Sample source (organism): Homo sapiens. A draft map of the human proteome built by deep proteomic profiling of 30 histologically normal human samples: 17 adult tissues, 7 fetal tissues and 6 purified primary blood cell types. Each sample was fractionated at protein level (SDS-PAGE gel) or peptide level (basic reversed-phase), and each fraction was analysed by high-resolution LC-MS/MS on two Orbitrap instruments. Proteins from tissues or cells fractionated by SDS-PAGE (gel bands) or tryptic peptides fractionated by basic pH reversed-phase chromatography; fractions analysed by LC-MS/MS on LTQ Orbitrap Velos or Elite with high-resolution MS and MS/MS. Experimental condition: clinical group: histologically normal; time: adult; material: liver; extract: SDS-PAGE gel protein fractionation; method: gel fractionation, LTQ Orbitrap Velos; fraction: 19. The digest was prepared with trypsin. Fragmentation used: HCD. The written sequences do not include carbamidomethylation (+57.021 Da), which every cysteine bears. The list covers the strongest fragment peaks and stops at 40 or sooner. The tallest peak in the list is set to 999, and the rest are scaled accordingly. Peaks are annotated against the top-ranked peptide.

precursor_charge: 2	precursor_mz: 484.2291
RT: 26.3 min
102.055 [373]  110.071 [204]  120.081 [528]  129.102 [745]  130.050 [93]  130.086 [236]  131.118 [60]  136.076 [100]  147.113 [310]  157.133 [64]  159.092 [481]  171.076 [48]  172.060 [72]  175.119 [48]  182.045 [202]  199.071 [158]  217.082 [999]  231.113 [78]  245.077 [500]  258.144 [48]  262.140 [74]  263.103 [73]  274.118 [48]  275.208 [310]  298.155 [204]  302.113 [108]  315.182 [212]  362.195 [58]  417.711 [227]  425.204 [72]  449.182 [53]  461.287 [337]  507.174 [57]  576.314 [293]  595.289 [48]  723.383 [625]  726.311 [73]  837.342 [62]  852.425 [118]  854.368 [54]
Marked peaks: 147.113: y1, 275.208: y2, 461.287: y3, 576.314: y4, 723.383: y5, 362.195: y5^2, 852.425: y6, 245.077: b2, 507.174: b4, 129.102: y1-18, 130.086: y1-17, 417.711: y6-18^2, 217.082: a2, 263.103: internal FD, 274.118: internal DW-28, 302.113: internal DW, 315.182: internal WK, 449.182: internal FDW, 102.055: immonium E, 120.081: immonium F, 159.092: immonium W
Best hit: N(+0.98)EFDWKK
Conf.: 0.99
Next best: none found
Modified residues: deamidation on N1; Precursor mass error: -1.1 ppm; Intensity explained: 79%; Measured neutral mass: 966.444 Da; Residues whose order the peaks leave open: none